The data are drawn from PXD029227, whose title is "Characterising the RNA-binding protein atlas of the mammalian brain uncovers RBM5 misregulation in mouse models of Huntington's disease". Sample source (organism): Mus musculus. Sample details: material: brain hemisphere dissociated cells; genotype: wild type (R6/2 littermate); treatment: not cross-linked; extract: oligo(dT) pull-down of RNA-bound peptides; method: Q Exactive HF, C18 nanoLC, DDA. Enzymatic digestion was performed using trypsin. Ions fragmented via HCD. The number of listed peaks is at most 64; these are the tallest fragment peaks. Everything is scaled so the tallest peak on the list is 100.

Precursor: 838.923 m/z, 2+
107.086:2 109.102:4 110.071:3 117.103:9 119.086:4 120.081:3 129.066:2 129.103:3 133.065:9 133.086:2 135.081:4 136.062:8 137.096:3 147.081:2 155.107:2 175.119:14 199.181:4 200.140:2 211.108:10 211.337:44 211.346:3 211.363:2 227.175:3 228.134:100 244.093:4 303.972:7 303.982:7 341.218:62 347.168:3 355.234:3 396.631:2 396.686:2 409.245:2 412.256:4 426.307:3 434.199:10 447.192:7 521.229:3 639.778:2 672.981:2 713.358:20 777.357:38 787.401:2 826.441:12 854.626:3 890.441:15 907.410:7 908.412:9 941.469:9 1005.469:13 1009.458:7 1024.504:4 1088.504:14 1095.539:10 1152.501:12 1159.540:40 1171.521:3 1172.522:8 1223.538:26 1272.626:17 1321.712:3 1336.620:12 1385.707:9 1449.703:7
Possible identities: {"VQLIAM(ox)DLPM(ox)VSGDR": "firm, 99%"}
Formula: C70H121N19O24S2 | Explained intensity: 70% | Observed mass: 1675.831 Da | Order not shown by the fragments: V1-Q2, P9-V11, G13-D14
Assigned peaks:
  228.134 b2
  341.218 b3
  1159.540 y11-CH4SO
  777.357 y7
  1223.538 y11
  713.358 y7-CH4SO
  1272.626 y12-CH4SO
  890.441 y8
  175.119 y1
  1088.504 y10-CH4SO
  1005.469 y9
  1152.501 y10
  1336.620 y12
  826.441 y8-CH4SO
  211.108 b2-NH3
  434.199 y4
  941.469 y9-CH4SO
  1385.707 y13-CH4SO
  447.192 int(IAM(ox)D)
  1449.703 y13
  199.181 int(LI-CO)
  347.168 y3
  227.175 int(LI)
  355.234 int(QLI)
  787.401 b7
  200.140 a2